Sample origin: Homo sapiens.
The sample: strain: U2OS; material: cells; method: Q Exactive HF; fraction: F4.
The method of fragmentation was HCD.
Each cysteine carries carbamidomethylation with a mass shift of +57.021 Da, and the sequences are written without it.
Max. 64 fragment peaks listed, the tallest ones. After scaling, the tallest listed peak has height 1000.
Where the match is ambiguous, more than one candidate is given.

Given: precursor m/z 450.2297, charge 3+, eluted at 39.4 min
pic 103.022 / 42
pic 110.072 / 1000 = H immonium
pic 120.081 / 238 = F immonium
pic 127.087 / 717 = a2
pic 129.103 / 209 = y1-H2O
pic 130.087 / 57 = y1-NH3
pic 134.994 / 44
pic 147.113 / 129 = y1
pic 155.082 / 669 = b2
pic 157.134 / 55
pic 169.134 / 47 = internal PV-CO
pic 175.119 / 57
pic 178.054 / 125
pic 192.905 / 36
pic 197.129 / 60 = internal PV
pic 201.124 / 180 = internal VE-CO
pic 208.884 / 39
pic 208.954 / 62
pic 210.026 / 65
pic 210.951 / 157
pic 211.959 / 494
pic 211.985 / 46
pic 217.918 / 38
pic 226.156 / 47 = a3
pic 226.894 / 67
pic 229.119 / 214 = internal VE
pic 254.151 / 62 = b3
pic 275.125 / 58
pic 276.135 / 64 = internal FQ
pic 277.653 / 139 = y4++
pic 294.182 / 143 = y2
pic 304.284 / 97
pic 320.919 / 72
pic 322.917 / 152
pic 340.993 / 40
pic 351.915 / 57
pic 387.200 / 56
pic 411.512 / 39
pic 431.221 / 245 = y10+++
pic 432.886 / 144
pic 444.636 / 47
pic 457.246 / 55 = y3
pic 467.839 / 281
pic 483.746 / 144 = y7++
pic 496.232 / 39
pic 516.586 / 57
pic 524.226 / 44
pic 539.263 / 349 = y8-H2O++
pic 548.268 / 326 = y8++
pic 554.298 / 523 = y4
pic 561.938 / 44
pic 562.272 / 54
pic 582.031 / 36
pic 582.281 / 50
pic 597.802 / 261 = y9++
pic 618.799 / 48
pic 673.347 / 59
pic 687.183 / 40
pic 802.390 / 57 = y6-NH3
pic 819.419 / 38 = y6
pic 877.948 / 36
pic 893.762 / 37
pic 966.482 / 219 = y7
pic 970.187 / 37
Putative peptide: GPVEFQHPYFK (secure)
Chemical formula: C66H89N15O16; Matched intensity: 68%; Bonds covered: 9 of 10; Protein's organism: Homo sapiens; Order not fixed by the main ion series: Q6-H7